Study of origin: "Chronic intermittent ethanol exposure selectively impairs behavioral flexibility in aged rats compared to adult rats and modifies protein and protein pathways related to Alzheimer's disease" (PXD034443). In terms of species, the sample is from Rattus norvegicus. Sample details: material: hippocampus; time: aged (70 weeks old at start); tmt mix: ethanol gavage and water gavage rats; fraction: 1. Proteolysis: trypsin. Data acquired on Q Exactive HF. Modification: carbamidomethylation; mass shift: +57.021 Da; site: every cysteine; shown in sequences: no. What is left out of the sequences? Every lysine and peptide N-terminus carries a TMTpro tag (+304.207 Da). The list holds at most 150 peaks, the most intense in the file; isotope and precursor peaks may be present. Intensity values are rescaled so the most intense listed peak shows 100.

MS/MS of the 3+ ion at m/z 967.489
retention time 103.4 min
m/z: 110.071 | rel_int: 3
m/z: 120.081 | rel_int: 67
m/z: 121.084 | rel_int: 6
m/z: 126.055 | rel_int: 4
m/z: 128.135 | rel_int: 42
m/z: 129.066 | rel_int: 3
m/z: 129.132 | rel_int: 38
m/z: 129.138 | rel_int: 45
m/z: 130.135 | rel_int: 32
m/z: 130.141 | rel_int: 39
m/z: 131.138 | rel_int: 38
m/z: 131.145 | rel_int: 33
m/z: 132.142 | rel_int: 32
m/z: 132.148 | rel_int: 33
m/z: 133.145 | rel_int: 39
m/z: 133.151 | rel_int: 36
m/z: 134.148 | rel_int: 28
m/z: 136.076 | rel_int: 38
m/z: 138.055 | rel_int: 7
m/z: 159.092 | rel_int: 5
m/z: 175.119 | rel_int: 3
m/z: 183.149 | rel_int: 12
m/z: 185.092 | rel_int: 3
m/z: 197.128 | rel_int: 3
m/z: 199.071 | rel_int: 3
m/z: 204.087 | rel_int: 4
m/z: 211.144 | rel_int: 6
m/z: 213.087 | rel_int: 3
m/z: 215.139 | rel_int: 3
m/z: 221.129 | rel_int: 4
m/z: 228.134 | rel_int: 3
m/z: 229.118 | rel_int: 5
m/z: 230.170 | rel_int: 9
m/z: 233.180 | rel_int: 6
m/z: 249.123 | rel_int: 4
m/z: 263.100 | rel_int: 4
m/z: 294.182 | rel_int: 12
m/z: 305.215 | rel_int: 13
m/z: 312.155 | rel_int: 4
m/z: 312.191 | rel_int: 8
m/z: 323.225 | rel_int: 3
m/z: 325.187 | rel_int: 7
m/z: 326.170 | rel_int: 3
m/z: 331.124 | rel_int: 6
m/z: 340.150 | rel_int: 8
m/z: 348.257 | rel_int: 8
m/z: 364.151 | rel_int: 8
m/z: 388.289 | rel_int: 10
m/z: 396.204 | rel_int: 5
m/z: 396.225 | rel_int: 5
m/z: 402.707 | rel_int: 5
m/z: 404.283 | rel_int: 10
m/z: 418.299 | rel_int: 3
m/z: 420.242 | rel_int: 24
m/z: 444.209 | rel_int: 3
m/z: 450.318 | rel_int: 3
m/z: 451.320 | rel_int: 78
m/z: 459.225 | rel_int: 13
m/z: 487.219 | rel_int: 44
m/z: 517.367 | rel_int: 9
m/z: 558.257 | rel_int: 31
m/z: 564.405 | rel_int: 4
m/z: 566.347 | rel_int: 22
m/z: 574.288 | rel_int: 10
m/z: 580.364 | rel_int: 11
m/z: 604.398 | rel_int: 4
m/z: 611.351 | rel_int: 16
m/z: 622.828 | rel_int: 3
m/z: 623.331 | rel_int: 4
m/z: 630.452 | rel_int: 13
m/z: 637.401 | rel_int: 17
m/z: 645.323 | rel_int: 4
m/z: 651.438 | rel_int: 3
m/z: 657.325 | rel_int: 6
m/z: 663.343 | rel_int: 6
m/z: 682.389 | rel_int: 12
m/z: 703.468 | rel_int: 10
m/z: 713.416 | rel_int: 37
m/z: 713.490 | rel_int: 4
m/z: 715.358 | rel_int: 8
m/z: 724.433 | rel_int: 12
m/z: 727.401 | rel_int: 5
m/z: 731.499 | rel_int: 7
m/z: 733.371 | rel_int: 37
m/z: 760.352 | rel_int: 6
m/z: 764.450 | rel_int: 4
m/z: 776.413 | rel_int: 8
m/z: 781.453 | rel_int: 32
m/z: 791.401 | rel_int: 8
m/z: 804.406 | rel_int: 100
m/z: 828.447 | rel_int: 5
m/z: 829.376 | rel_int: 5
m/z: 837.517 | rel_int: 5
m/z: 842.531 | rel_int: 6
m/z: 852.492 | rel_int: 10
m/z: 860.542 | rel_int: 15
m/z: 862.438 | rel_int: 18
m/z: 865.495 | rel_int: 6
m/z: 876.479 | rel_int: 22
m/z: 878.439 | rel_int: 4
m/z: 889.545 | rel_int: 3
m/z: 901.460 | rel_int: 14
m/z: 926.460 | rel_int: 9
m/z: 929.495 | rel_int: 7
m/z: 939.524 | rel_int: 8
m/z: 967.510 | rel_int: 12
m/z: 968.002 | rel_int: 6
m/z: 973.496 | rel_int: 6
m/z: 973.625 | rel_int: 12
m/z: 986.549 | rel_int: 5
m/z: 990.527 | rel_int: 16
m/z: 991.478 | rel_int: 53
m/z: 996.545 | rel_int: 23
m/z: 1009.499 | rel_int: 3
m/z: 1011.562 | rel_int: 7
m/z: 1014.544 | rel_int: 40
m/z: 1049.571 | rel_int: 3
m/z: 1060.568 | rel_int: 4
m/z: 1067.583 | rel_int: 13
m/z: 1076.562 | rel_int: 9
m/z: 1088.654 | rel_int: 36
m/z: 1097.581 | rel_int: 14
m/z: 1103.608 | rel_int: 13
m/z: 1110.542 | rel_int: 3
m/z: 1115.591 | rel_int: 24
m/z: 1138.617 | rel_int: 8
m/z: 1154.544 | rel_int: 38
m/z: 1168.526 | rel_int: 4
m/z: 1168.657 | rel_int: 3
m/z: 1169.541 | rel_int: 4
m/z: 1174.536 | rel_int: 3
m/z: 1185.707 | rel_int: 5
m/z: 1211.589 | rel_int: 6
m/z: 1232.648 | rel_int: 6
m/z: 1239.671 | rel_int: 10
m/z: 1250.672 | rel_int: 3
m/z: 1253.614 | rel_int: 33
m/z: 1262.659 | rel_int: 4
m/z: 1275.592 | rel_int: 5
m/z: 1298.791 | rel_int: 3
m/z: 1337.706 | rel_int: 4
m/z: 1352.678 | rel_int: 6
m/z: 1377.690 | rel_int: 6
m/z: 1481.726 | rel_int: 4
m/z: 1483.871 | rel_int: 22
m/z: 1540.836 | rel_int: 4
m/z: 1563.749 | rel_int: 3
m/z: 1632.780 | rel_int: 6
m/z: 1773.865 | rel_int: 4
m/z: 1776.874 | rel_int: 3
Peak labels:
- y1, 451.320
- y2, 566.347
- y3, 713.416
- y4, 876.479
- y5, 990.527
- y6, 1103.608
- y7, 1250.672
- y8, 1337.706
- b1, 420.242
- b4, 733.371
- b5, 804.406
- b6, 901.460
- b7, 1014.544
- b8, 1115.591
- b9, 1262.659
- b10, 1377.690
- b12, 1563.749
- y5-NH3, 973.496
- b4-H2O, 715.358
- b8-H2O, 1097.581
- b13-H2O, 1632.780
- a5, 776.413
- a7, 986.549
- int PI-CO, 183.149
- int PS, 185.092
- int IT-H2O, 197.128
- int PI, 211.144
- int IT, 215.139
- int TF-CO, 221.129
- int LN, 228.134
- int TF, 249.123
- int FD, 263.100
- int PIT-H2O, 294.182
- int PIT, 312.191
- int TFD, 364.151
- int PITFD, 574.288
- int PITFDA, 645.323
- Imm-F, 120.081
- Imm-Y, 136.076
- whole tag, 305.215
- reporter ion, 128.135
- reporter ion, 129.132
- reporter ion, 129.138
- reporter ion, 130.135
- reporter ion, 130.141
- reporter ion, 131.138
- reporter ion, 131.145
- reporter ion, 132.142
- reporter ion, 132.148
- reporter ion, 133.145
- reporter ion, 133.151
- reporter ion, 134.148
- Imm-F 13C, 121.084
ID: DPSEAPITFDADSFLNYFDK [99%]
Modified residues: only the fixed ones | Molecular formula: C121[13C]14H196N24[15N]4O42 | Calculated mass: 2899.4413 Da | Share of listed intensity explained: 56% | Protein's organism: Rattus norvegicus | Precursor neutral mass: 2899.445 Da | Order not shown by the fragments: P2-E4, A11-D12